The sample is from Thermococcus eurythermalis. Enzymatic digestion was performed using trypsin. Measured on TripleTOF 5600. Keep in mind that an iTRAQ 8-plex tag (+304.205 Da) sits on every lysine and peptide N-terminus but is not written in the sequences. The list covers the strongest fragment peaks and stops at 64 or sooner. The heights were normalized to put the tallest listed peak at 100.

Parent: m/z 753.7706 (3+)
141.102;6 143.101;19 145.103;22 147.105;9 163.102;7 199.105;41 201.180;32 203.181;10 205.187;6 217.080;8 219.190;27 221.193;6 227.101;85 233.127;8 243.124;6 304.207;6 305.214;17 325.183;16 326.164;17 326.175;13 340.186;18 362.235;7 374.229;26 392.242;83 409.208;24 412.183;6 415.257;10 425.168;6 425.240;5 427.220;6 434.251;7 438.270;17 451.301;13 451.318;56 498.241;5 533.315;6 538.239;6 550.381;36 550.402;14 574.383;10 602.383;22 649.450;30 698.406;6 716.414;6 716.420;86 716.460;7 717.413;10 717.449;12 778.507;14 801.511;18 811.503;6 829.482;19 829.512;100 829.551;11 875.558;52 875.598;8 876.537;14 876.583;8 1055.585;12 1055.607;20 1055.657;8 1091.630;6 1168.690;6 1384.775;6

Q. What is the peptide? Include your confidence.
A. {"SPLNLPELSEPEVVK": "high"}

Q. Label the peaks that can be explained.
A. int PE at 227.10, whole tag at 305.21, int LPE at 340.19, b1 at 392.24, int PEVV at 425.24, int PELS at 427.22, int PLNL at 438.27, y1 at 451.32, y2 at 550.38, a3 at 574.38, b3 at 602.38, y3 at 649.45, b4-H2O at 698.41, b4 at 716.42, y4 at 778.51, a5 at 801.51, b5-H2O at 811.50, y12++ at 829.48, b5 at 829.51, y5 at 875.56, b7 at 1055.61, y7 at 1091.63, b8 at 1168.69, b10 at 1384.78

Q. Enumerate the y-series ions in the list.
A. y1, y2, y3, y4, y5, y7 and y12.

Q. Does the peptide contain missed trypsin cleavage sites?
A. No, none.